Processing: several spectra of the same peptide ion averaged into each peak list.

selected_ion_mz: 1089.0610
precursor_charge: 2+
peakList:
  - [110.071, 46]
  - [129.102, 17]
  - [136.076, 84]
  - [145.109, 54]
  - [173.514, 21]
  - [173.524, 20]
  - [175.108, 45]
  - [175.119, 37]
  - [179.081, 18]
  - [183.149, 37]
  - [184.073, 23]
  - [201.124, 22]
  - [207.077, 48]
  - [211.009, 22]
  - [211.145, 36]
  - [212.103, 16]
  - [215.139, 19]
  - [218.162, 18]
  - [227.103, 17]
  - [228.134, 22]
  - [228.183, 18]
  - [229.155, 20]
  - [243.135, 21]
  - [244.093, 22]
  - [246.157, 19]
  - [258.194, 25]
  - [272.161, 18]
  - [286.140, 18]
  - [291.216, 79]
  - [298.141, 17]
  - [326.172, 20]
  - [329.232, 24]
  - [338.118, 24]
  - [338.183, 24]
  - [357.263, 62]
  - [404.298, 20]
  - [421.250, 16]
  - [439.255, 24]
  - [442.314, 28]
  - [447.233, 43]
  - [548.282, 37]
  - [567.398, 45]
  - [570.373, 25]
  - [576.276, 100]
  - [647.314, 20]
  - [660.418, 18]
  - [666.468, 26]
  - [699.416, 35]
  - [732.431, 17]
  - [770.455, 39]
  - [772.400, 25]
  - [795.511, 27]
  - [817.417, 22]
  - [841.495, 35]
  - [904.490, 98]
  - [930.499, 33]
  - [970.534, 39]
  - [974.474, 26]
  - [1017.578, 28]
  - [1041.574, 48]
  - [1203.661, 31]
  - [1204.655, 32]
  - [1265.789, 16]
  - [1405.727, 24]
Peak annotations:
y1	175.12
y2	338.18
y7	904.49
y8	1017.58
y9	1203.66
y10	1405.73
b1	246.16
b3	447.23
b4	576.28
b6	772.40
b7	974.47
a1	218.16
a4	548.28
EPV internal	326.17
Imm-Y	136.08
tag ion	145.11
y9 iso1	1204.66
Best hit: (itraq4)-TSNEPVW(ox)WLPIINEYR (0.98)
Modifications: an iTRAQ 4-plex tag on the N-terminus and oxidation on W7
Molecular formula: C99[13C]3H149N24[15N]O28
Theoretical neutral mass: 2176.1075 Da
Share of listed intensity explained: 35%
Bonds covered: 9 of 15
Organism: Plasmodium falciparum
Order not shown by the fragments: S2-N3, P5-V6, P10-E14

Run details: The sample was taken from Plasmodium falciparum. Fragmentation technique: HCD.